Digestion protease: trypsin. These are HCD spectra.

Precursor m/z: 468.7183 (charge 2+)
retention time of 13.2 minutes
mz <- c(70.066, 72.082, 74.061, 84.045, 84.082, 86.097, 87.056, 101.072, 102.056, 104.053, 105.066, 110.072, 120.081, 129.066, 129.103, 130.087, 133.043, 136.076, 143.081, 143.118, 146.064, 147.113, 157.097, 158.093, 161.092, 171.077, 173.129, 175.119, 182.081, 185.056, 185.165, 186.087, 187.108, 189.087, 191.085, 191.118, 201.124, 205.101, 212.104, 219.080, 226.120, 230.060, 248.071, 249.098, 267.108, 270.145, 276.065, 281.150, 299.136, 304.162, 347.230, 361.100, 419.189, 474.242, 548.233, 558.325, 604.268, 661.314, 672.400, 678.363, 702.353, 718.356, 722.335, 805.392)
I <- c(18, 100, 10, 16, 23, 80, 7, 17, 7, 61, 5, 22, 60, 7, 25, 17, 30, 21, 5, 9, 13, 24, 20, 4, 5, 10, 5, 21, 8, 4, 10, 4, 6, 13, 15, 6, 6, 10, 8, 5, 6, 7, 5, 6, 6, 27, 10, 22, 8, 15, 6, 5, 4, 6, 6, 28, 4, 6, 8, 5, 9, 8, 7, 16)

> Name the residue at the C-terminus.
Lysine (K).

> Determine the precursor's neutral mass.
935.422 Da; that is (m/z − 1.00728) times 2.

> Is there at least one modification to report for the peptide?
Yes, this peptide carries carbamidomethylation on C3.

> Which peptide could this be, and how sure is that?
MSC(cam)PNSLK (high)

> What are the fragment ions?
70.07 immonium P
84.08 immonium K-17
86.10 immonium L/I
87.06 immonium N
104.05 immonium M
129.10 y_1-18
130.09 y_1-17
133.04 immonium C(cam)
147.11 y_1
191.09 a_2
219.08 b_2
299.14 PNS internal
347.23 y_3
361.10 b_3-18
558.33 y_5
718.36 y_6
805.39 y_7

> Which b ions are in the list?
b2.

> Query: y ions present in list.
y1, y3, y5, y6 and y7.